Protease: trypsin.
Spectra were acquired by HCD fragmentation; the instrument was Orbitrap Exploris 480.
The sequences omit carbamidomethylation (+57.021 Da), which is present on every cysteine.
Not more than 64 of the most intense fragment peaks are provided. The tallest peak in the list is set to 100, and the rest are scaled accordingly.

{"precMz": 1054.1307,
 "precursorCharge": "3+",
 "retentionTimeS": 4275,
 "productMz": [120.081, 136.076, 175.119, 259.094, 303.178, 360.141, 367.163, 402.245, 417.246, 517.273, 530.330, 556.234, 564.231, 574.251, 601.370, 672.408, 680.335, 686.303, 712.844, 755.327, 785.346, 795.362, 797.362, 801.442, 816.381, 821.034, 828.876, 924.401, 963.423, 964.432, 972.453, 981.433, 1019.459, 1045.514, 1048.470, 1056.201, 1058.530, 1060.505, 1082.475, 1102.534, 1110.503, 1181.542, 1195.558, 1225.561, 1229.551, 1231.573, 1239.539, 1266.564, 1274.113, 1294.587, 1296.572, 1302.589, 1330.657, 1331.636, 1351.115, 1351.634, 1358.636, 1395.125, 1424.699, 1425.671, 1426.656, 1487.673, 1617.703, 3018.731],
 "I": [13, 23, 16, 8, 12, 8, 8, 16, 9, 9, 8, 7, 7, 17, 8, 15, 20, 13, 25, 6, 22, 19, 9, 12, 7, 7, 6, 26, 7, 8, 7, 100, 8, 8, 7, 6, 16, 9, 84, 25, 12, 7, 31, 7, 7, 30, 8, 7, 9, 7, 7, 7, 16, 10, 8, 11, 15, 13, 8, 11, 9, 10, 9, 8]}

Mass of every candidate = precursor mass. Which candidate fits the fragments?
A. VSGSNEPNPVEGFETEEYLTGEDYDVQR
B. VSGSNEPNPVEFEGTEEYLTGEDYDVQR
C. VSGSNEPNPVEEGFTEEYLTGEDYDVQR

(C)
The matched b and y ions number 15 for A, 15 for B and 17 for C.

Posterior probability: 99%
Peak labels: 981.433 y8, 1082.475 y9, 1195.558 y10, 924.401 y7, 136.076 imm Y, 785.346 b8, 680.335 y5, 795.362 y6, 574.251 b6, 175.119 y1, 402.245 y3, 1358.636 y11, 120.081 imm F, 1110.503 b11, 303.178 y2, 1487.673 y12, 517.273 y4, 964.432 b10-NH3, 1239.539 b12, 259.094 EE internal, 360.141 TEE internal, 556.234 b6-H2O, 963.423 y8-H2O, 1296.572 b13, 1048.470 parent-NH3+++